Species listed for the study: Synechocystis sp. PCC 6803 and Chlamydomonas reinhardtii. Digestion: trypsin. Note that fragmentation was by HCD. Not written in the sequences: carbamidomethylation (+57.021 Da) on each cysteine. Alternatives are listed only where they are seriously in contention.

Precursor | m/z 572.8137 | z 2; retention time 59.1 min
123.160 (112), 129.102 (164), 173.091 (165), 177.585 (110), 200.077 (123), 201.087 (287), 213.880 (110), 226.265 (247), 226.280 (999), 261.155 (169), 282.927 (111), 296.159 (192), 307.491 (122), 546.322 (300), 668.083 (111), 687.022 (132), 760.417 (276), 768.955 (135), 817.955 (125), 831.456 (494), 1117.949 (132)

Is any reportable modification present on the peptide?
None.

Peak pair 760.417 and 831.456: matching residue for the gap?
The spacing of 71.039 matches alanine (A), whose residue mass is 71.037.

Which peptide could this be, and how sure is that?
EALADVTAINK (99%)

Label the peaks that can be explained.
261.155,y2
546.322,y5
760.417,y7
831.456,y8
201.087,b2
129.102,y1-H2O
296.159,b3-H2O
173.091,a2

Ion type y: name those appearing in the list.
y2, y5, y7 and y8.

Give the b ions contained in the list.
b2.